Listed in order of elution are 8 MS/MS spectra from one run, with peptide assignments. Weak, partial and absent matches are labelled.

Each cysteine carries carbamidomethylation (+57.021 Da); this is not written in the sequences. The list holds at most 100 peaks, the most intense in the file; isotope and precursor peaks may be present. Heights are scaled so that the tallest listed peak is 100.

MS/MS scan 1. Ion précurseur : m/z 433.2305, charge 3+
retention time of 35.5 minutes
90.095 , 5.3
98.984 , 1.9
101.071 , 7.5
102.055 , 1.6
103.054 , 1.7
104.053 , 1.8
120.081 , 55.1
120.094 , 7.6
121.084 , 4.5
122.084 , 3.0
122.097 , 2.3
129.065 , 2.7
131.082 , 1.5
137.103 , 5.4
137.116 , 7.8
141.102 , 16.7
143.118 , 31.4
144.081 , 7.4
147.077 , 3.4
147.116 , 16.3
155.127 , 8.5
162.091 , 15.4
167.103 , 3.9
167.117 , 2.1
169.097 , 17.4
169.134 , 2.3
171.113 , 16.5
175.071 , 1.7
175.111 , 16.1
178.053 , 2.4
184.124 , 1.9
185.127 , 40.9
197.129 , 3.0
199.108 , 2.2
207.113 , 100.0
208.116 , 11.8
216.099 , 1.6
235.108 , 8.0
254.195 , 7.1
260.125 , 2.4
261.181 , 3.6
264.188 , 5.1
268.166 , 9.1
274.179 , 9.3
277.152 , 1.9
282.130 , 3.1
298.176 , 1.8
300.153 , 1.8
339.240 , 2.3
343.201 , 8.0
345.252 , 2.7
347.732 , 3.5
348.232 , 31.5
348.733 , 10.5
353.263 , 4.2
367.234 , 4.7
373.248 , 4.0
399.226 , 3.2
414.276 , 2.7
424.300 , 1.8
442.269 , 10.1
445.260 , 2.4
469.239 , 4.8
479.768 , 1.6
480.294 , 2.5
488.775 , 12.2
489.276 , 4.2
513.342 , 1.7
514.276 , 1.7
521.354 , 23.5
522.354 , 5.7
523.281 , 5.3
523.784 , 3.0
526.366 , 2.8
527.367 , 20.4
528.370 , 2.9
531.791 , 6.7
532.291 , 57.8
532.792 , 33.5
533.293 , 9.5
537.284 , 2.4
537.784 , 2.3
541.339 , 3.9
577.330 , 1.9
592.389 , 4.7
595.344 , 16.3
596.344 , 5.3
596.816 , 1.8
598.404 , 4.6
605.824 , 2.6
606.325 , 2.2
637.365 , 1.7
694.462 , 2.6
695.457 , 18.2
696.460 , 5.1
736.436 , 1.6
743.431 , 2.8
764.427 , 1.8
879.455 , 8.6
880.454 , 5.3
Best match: SFSSQR(+10.01)PVVDR(+10.01)
Assignment confidence: high, 99%
Identified fragments: immonium Q 101.071; immonium F 120.081; immonium F 13C 121.084; internal-SS-CO 147.077; y1-H2O 167.117; internal-PV-CO 169.134; internal-SS 175.071; y1 185.127; internal-PV 197.129; a2 207.113; a2 13C 208.116; internal-SQ 216.099; b2 235.108; y5^2 298.176; y2 300.153; y3 399.226; y7^2 445.260; internal-SSQR(+10.01) 469.239; y8-H2O^2 479.768; y8^2 488.775; y8^2 13C 489.276; y9-H2O^2 523.281; y9-H2O^2 13C 523.784; y9^2 532.291; y9^2 13C 532.792; y9^2 13C2 533.293; y5-H2O 577.330; y5 595.344; y5 13C 596.344; y10-H2O^2 596.816; y10^2 605.824; y10^2 13C 606.325

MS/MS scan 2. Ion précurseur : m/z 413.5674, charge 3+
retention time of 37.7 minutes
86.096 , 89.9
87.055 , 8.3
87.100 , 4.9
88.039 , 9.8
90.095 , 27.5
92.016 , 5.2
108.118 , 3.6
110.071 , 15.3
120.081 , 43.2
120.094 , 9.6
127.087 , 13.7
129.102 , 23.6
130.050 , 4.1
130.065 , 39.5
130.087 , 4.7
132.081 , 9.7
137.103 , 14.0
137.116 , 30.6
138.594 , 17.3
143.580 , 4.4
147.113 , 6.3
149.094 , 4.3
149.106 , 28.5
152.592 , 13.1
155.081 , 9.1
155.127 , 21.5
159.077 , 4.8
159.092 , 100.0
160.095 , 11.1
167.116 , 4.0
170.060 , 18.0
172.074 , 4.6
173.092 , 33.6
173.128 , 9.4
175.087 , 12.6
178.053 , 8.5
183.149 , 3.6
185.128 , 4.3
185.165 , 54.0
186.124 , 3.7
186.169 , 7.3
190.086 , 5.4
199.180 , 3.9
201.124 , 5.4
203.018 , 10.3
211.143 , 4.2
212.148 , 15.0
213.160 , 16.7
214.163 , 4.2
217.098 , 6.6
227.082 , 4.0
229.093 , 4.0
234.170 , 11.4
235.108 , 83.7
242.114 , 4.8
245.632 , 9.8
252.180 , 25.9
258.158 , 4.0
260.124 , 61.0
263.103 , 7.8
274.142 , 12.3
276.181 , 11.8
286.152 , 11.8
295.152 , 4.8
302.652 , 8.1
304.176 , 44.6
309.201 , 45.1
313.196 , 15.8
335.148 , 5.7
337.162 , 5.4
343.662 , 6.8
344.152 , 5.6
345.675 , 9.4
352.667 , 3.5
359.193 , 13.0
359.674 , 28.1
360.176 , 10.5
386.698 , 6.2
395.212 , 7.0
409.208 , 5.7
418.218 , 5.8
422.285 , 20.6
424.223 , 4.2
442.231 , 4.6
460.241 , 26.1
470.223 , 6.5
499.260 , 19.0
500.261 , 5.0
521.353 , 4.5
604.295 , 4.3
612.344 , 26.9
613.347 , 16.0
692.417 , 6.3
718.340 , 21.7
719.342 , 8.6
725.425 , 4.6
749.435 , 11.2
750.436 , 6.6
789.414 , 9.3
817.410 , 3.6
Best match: R(+10.01)HWGGNVLGPK(+8.01)
Assignment confidence: high, 99%
Identified fragments: immonium L/I 86.096; immonium N 87.055; immonium L/I 13C 87.100; immonium H 110.071; y1-H2O 137.116; b2^2 152.592; y1 155.127; immonium W 159.092; immonium W 13C 160.095; internal-GGN 229.093; y2-H2O 234.170; b3^2 245.632; y2 252.180; b4^2 274.142; a2 276.181; b5^2 302.652; b2 304.176; y3 309.201; b6^2 359.674; b6^2 13C 360.176; b7^2 409.208; y4 422.285; y5 521.353; b5 604.295; y7 692.417; b6 718.340; b6 13C 719.342; y8 749.435; y8 13C 750.436; a7 789.414; b7 817.410

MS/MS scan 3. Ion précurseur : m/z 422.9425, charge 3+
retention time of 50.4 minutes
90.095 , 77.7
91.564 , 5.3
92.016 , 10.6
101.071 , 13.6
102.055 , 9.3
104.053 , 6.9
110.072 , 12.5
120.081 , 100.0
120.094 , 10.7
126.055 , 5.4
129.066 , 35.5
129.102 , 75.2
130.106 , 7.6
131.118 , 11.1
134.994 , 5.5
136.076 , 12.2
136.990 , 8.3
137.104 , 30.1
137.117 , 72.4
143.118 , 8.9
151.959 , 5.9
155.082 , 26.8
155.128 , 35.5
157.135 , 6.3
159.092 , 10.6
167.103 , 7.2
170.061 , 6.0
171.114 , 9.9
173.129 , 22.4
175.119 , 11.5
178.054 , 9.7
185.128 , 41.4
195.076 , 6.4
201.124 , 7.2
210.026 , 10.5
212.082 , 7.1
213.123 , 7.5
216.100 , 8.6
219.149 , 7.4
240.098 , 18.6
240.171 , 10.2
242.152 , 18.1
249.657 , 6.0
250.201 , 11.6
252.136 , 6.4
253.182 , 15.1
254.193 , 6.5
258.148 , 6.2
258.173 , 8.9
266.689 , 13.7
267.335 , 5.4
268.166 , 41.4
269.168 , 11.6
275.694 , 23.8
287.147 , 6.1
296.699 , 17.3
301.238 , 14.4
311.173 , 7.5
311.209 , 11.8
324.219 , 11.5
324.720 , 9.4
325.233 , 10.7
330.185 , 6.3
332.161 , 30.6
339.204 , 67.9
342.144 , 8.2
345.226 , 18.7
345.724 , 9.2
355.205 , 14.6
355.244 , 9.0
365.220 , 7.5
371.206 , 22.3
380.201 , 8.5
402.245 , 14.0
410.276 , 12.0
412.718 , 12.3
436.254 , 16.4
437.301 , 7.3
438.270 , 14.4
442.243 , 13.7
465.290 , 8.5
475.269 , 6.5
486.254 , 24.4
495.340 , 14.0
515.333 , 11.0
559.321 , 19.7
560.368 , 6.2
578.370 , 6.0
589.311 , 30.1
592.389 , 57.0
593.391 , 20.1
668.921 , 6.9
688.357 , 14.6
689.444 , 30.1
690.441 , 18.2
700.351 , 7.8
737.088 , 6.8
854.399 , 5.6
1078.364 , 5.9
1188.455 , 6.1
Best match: LK(+8.01)QSLPPGLAVK(+8.01)
Assignment confidence: fairly high, 90%
Identified fragments: immonium Q 101.071; y1-H2O 137.117; y1 155.128; b2 250.201; y2 254.193; y6^2 296.699; y3 325.233; y7^2 345.226; y7^2 13C 345.724; b4 465.290; y5 495.340; b5-H2O 560.368; b5 578.370; y6 592.389; y6 13C 593.391; y7 689.444

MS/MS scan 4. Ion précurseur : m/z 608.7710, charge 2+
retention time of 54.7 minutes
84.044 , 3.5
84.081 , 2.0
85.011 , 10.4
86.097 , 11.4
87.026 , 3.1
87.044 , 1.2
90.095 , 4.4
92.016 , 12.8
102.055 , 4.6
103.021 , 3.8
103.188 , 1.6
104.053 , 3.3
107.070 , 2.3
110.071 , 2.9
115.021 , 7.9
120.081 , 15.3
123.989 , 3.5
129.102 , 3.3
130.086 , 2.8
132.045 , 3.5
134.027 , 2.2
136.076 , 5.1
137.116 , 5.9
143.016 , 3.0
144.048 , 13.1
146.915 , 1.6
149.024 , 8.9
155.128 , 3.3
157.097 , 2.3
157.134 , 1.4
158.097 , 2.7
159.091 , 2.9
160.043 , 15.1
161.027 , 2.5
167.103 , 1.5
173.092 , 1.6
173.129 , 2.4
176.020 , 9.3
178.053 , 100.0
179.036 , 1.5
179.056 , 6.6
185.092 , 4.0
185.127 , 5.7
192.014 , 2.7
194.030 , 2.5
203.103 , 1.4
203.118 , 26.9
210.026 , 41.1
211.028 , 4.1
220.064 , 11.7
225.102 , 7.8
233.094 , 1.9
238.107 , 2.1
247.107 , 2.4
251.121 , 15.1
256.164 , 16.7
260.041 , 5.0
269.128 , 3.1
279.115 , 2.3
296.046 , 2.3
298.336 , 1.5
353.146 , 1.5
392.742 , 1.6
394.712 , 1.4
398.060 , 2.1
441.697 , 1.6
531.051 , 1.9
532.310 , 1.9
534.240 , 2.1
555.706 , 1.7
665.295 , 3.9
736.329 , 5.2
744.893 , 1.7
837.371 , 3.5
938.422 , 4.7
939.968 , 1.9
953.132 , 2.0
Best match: FMTTAMYDAR(+10.01)
Assignment confidence: medium, 80%
Identified fragments: immonium M 104.053; immonium F 120.081; immonium Y 136.076; y1 185.127; a2 251.121; y2 256.164; b2 279.115; b5-H2O 534.240; y5 665.295; y6 736.329; y7 837.371; y8 938.422

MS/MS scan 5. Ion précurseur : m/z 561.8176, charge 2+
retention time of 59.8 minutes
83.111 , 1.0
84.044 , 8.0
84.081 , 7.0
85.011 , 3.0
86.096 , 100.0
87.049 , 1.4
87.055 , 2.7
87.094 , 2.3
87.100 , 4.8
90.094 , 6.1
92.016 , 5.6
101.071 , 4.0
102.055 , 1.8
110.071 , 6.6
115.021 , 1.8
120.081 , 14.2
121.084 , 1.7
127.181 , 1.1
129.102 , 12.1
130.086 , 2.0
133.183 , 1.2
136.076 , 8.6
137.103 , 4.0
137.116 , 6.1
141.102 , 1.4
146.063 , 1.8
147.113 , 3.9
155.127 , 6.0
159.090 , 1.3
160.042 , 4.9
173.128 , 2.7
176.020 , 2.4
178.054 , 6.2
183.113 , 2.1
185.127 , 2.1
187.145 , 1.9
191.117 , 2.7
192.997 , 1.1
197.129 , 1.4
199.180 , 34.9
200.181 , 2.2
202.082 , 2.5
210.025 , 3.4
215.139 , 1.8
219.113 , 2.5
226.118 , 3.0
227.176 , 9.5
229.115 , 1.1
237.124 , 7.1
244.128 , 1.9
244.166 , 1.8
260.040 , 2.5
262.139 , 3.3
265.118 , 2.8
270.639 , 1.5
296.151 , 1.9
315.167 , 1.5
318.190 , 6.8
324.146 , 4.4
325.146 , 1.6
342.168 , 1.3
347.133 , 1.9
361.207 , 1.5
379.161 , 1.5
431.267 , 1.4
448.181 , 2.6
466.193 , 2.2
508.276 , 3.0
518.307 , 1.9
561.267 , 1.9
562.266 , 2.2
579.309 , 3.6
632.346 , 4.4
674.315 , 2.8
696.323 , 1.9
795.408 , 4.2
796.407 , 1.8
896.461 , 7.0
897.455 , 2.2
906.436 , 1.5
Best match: LLTYNSLYK(+8.01)
Assignment confidence: fairly high, 95%
Identified fragments: immonium L/I 86.096; immonium N 87.055; immonium Y 136.076; y1-H2O 137.116; y1 155.127; internal-LT-CO 187.145; internal-LT-H2O 197.129; a2 199.180; a2 13C 200.181; internal-NS 202.082; internal-LT 215.139; b2 227.176; internal-TY-CO 237.124; internal-TY 265.118; internal-NSL 315.167; y2 318.190; internal-TYN 379.161; y3 431.267; internal-TYNS 466.193; y4 518.307; y5 632.346; y6 795.408; y6 13C 796.407; y7 896.461

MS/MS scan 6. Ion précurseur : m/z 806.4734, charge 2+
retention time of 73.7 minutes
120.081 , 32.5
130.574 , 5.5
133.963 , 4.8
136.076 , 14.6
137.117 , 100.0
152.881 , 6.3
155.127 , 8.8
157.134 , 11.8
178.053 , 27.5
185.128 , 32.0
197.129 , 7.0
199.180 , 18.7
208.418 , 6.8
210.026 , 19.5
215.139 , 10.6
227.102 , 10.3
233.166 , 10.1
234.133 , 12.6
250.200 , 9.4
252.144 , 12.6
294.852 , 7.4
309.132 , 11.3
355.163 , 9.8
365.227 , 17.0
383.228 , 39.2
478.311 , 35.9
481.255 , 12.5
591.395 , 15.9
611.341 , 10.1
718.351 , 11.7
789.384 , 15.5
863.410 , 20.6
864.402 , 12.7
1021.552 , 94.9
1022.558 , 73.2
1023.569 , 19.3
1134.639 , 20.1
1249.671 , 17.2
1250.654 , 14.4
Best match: LLK(+8.01)DLPELALDTPR(+10.01)
Assignment confidence: fairly high, 85%
Identified fragments: y1 185.128; a2 199.180; internal-LK(+8.01)D 365.227; y3 383.228; b4 478.311; b5 591.395; y5 611.341; y9 1021.552; y9 13C 1022.558; y9 13C2 1023.569; y10 1134.639; y11 1249.671

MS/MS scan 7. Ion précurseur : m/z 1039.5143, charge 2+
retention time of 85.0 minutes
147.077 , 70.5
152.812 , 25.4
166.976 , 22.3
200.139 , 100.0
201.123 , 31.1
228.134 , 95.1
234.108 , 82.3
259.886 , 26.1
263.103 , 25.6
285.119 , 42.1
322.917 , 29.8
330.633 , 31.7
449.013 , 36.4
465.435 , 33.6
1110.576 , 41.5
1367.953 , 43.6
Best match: NIVEK(+8.01)IDFDSVSSIMASSQ
Assignment confidence: low, 60%
Identified fragments: y1 147.077; a2 200.139; internal-SI 201.123; b2 228.134; y2 234.108; internal-DF 263.103

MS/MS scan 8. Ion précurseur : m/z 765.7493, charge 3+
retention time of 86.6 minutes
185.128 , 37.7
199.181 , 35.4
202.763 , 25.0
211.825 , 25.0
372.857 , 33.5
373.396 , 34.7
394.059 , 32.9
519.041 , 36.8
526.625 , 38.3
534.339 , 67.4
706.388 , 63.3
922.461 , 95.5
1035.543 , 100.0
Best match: DSSQVHPLAVLLLTDGDVHIR(+10.01)
Assignment confidence: fairly high, 90%
Identified fragments: y1 185.128; y4 534.339; y6 706.388; y8 922.461; y9 1035.543

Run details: Species of origin: Homo sapiens. Recorded for this sample: strain: HEK293; material: cells; extract: streptavidin pulldown; silac mix: light naive cells vs heavy SBP-tagged eIF4A1-expressing cells. Protease: trypsin. What were the spectra measured on? Q Exactive.